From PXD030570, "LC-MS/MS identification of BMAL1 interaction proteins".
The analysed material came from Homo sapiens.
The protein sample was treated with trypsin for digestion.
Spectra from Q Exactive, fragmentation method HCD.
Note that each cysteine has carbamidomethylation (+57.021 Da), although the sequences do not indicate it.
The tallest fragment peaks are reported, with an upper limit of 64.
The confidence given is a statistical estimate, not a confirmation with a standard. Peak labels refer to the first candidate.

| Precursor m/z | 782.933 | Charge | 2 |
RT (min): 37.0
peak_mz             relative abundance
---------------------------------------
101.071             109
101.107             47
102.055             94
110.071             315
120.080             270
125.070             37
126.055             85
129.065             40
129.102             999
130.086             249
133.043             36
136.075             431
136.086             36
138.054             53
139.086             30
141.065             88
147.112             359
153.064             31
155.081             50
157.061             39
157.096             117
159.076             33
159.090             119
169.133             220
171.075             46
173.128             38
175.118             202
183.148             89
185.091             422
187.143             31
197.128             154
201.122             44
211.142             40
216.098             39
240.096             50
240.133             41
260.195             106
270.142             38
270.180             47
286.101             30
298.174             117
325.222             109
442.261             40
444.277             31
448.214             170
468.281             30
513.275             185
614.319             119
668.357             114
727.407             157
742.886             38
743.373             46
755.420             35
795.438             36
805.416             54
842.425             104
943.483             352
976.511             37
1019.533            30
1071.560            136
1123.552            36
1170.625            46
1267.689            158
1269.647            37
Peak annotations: 175.118 y1; 513.275 y5; 614.319 y6; 727.407 y7; 842.425 y8; 943.483 y9; 1071.560 y10; 1170.625 y11; 1267.689 y12; 185.091 b2; 298.174 b3; 157.096 a2; 270.180 a3; 325.222 PVK internal; 101.107 Imm-K
Peptide matches: {"[Delta:H(2)C(2)]-TGLPVKTDITPGPSR": 0.70, "another sequence or form": 0.30}
Precursor neutral mass: 1563.851 Da